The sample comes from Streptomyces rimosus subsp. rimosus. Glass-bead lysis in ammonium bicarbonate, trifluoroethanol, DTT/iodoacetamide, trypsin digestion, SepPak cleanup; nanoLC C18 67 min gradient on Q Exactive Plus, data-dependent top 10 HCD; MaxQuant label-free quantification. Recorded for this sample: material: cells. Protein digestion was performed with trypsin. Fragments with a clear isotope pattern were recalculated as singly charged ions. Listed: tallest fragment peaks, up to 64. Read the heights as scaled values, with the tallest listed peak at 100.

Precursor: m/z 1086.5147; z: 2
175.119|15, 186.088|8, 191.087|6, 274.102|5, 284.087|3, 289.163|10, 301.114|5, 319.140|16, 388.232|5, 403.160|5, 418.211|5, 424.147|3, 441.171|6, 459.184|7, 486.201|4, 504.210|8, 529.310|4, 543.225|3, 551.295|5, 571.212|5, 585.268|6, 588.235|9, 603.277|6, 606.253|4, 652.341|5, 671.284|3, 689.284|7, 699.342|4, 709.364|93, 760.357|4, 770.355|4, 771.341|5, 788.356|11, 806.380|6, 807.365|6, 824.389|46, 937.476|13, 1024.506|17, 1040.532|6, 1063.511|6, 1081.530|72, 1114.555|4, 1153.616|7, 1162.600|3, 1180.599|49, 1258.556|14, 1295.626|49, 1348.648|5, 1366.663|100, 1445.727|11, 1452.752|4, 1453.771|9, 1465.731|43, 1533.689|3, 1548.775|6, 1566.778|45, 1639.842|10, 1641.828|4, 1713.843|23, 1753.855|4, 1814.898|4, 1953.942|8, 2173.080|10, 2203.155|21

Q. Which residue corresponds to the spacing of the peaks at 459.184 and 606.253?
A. Subtraction gives 147.069, which matches the residue mass of phenylalanine (F) (147.068).

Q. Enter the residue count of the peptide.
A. Residue count: 21.

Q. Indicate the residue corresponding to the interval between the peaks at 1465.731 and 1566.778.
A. The distance between the peaks is 101.047, which fits the residue mass of threonine (T), 101.048.

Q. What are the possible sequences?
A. GQDGTFTVADVGSLN(deam)GTYVNR, 0.99

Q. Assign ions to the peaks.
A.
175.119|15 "y1", 186.088|8 "b2", 191.087|6 "unassigned", 274.102|5 "int DGT", 284.087|3 "b3-NH3", 289.163|10 "y2", 301.114|5 "b3", 319.140|16 "unassigned", 388.232|5 "y3", 403.160|5 "unassigned", 418.211|5 "unassigned", 424.147|3 "unassigned", 441.171|6 "b5-H2O", 459.184|7 "b5", 486.201|4 "unassigned", 504.210|8 "unassigned", 529.310|4 "unassigned", 543.225|3 "unassigned", 551.295|5 "y4", 571.212|5 "unassigned", 585.268|6 "unassigned", 588.235|9 "unassigned", 603.277|6 "unassigned", 606.253|4 "b6", 652.341|5 "y5", 671.284|3 "unassigned", 689.284|7 "b7-H2O", 699.342|4 "unassigned", 709.364|93 "y6", 760.357|4 "unassigned", 770.355|4 "unassigned", 771.341|5 "unassigned", 788.356|11 "b8-H2O", 806.380|6 "unassigned", 807.365|6 "y7-NH3", 824.389|46 "y7", 937.476|13 "y8", 1024.506|17 "y9", 1040.532|6 "unassigned", 1063.511|6 "y10-H2O", 1081.530|72 "y10", 1114.555|4 "unassigned", 1153.616|7 "unassigned", 1162.600|3 "unassigned", 1180.599|49 "y11", 1258.556|14 "unassigned", 1295.626|49 "y12", 1348.648|5 "b14", 1366.663|100 "y13", 1445.727|11 "unassigned", 1452.752|4 "unassigned", 1453.771|9 "unassigned", 1465.731|43 "y14", 1533.689|3 "unassigned", 1548.775|6 "y15-H2O", 1566.778|45 "y15", 1639.842|10 "unassigned", 1641.828|4 "unassigned", 1713.843|23 "y16", 1753.855|4 "unassigned", 1814.898|4 "y17", 1953.942|8 "unassigned", 2173.080|10 "unassigned", 2203.155|21 "unassigned"

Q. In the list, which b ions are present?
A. b2, b3, b5, b6 and b14.